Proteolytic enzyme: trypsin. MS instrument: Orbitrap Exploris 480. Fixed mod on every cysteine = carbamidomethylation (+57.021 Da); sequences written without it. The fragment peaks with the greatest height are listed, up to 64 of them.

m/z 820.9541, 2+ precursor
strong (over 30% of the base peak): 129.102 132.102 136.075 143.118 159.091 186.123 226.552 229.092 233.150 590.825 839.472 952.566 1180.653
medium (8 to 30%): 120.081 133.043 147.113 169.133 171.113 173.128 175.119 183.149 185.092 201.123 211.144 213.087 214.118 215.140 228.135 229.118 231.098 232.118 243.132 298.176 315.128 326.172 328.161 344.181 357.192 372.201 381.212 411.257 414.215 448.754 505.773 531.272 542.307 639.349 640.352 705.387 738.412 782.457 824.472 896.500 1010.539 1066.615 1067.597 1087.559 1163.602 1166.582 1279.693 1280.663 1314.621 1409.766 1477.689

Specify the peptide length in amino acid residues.
Length: 15 residues.

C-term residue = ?
Leucine or isoleucine (L/I)

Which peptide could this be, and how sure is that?
GLWGKPTVINNVETL (firm, 99%)

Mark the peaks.
132.102: y1, 233.150: y2, 171.113: b2, 357.192: b3, 414.215: b4, 542.307: b5, 639.349: b6, 839.472: b8, 952.566: b9, 1066.615: b10, 1180.653: b11, 590.825: b11^2, 1279.693: b12, 640.352: b12^2, 215.140: y2-H2O, 344.181: y3-H2O, 1163.602: b11-NH3, 143.118: a2, 173.128: TV-CO internal, 186.123: GK internal, 201.123: TV internal, 213.087: ET-H2O internal, 214.118: NV internal, 228.135: IN internal, 229.092: NN internal, 229.118: VE internal, 231.098: ET internal, 298.176: PTV internal, 328.161: NNV internal, 372.201: WGK internal, 411.257: PTVI internal, 159.091: Imm-W

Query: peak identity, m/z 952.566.
Identity of m/z 952.566: b9 - the first 9 residues (GLWGKPTVI), charge 1+.

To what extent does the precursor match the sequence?
Calculated m/z 820.9540 implies an error of +0.2 ppm.

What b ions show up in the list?
b2, b3, b4, b5, b6, b8, b9, b10, b11 and b12.